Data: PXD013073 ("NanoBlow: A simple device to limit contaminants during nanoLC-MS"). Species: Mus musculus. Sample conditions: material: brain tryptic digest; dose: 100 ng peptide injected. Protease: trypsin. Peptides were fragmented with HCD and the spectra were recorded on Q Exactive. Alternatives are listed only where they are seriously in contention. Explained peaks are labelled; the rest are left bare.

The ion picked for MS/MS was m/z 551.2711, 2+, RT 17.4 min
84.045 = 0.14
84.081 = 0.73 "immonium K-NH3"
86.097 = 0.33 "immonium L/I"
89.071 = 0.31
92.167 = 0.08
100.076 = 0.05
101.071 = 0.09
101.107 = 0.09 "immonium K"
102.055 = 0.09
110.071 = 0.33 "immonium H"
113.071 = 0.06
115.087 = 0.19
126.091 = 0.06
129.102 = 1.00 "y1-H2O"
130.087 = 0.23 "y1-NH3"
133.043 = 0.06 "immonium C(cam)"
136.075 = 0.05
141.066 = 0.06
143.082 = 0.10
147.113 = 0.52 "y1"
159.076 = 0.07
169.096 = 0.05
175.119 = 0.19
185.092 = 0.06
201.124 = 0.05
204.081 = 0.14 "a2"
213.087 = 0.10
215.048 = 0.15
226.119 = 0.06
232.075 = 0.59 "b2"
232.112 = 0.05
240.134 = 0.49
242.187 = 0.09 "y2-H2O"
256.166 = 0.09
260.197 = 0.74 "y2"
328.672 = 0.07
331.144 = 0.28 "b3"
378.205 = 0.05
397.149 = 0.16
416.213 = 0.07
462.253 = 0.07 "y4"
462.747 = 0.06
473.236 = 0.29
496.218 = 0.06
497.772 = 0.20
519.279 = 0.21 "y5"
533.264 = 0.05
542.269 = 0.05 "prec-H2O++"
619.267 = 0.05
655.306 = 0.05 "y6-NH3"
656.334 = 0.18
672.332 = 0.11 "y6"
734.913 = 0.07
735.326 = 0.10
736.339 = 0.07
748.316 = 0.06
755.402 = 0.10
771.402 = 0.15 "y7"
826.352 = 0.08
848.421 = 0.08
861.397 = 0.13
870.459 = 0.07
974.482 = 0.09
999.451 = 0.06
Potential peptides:
1. AC[+57.0215]VVH[+15.9949]GSDLK (0.60)
Neutral mass: 1100.528 Da